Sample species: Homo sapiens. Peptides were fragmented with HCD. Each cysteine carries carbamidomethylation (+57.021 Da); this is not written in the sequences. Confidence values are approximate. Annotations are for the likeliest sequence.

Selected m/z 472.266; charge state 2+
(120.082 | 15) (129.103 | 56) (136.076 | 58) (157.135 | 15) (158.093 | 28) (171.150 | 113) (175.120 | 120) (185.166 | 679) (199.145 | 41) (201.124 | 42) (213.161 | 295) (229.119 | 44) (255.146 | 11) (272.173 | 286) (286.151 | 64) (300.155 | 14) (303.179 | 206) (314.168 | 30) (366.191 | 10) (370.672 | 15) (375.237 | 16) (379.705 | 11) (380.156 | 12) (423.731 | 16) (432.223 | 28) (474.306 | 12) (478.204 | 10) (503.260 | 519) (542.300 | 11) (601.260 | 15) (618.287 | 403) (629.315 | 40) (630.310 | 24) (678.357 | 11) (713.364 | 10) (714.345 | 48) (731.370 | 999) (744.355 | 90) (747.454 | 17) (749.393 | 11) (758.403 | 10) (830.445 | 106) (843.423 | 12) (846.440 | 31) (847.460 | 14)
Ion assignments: 175.120 = y1 +R | 303.179 = y2 +Q | 432.223 = y3 +E | 503.260 = y4 +A | 618.287 = y5 +D | 731.370 = y6 +L | 366.191 = y6²⁺ | 830.445 = y7 +V | 213.161 = b2 +LV | 158.093 = y1-NH3 | 286.151 = y2-NH3 | 601.260 = y5-NH3 | 713.364 = y6-H2O | 714.345 = y6-NH3 | 185.166 = a2 | 201.124 = int(LD-CO) | 229.119 = int(LD) | 300.155 = int(LDA)
Best candidate: LVLDAEQR
Confidence: 99%
Molecular formula: C40H70N12O14
Calculated mass: 942.5134 Da
Cleavages seen: 7 of 7
Protein match: Mitogen-activated protein kinase 12 (MAPK12, P53778)
Species: Homo sapiens